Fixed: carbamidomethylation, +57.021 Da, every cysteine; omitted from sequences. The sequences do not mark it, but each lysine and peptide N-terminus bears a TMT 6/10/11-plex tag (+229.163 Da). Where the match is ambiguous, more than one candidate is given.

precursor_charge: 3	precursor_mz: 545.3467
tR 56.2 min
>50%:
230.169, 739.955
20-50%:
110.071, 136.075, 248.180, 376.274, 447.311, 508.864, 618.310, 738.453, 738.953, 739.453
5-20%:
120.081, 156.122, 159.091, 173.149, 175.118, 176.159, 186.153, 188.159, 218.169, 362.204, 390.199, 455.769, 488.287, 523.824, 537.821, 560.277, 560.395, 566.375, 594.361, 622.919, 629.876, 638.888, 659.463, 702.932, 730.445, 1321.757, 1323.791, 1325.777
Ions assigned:
- 230.17: intact tag
- 362.20: a1
- 376.27: y1
- 390.20: b1
- 447.31: y2
- 488.29: b4++
- 508.86: y5++
- 537.82: b5++
- 560.40: y3
- 566.38: y6++
- 594.36: b6++
- 618.31: b3
- 622.92: y7++
- 629.88: b7++
- 659.46: y4
Plausible peptides:
#1 CIDKVIAK [near certain]
Modifications: only the fixed ones
Error: -1.4 ppm
Share of listed intensity explained: 48%
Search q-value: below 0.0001
Taxon: Mus musculus
Precursor neutral mass: 1633.018 Da
Stretches of unproven order: none

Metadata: The sample analysed here came from Mus musculus. The digestion used trypsin. These are HCD spectra acquired on Q Exactive Plus.